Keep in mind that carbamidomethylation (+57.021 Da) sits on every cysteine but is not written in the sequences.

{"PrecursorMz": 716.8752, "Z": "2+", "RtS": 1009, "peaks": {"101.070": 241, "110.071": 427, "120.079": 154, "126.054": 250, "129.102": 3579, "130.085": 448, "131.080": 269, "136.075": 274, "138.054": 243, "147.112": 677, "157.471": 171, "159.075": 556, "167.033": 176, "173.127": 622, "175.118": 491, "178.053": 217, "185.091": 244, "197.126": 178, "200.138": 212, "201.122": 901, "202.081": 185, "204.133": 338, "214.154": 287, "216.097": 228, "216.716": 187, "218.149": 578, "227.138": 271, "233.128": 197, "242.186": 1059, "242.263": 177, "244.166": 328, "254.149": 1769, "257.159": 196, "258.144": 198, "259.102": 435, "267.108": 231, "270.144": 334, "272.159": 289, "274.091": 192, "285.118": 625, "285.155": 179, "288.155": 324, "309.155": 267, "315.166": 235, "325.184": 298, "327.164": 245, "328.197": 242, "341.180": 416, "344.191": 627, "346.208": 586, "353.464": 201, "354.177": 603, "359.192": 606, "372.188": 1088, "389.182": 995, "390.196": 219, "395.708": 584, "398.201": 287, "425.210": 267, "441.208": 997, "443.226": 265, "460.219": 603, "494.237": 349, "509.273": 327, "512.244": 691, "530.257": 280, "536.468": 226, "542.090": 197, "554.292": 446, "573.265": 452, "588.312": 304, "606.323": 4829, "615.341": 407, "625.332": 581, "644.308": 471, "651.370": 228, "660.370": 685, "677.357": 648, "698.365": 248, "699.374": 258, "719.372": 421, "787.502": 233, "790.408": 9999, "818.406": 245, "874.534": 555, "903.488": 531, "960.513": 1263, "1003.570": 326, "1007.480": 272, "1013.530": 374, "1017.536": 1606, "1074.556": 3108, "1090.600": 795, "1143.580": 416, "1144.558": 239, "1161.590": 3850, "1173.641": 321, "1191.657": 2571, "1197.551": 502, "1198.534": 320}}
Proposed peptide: ASISGGGLP(ox)APYQAK (highly likely)
Modified residues: oxidation on P9; Calculated monoisotopic mass: 1431.7358 Da; Matched intensity: 67%; Backbone bonds with an ion: 13 of 14; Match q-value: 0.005; Species: Homo sapiens; Neutral mass: 1431.736 Da; Stretches of unproven order: A1-S2
Ion assignments:
* 101.070 = immonium Q
* 129.102 = y1-H2O
* 130.085 = y1-NH3
* 131.080 = a2
* 136.075 = immonium Y
* 147.112 = y1
* 159.075 = b2
* 185.091 = int. P(ox)A
* 200.138 = y2-H2O
* 201.122 = y2-NH3
* 202.081 = int. SGG
* 218.149 = y2
* 227.138 = int. LP(ox)
* 244.166 = a3
* 254.149 = b3-H2O
* 258.144 = int. ISG
* 259.102 = int. SGGG
* 270.144 = int. SIS-H2O
* 272.159 = b3
* 285.155 = int. GGGL
* 288.155 = int. SIS
* 315.166 = int. ISGG
* 328.197 = y3-H2O
* 341.180 = b4-H2O
* 346.208 = y3
* 359.192 = b4
* 389.182 = int. PYQ
* 395.708 = y7^2
* 398.201 = b5-H2O
* 460.219 = int. APYQ
* 509.273 = y4
* 512.244 = b7-H2O
* 530.257 = b7
* 573.265 = int. P(ox)APYQ
* 606.323 = y5
* 625.332 = b8-H2O
* 677.357 = y6
* 790.408 = y7
* 903.488 = y8
* 960.513 = y9
* 1017.536 = y10
* 1074.556 = y11
* 1143.580 = y12-H2O
* 1144.558 = y12-NH3
* 1161.590 = y12

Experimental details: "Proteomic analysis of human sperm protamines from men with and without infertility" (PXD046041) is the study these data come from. organism=Homo sapiens. Experimental condition: material: sperm; extract: acid-extracted protamines, gel bands of protamine 1 and 2. The sample was digested using trypsin. Instrument | Orbitrap Fusion Lumos.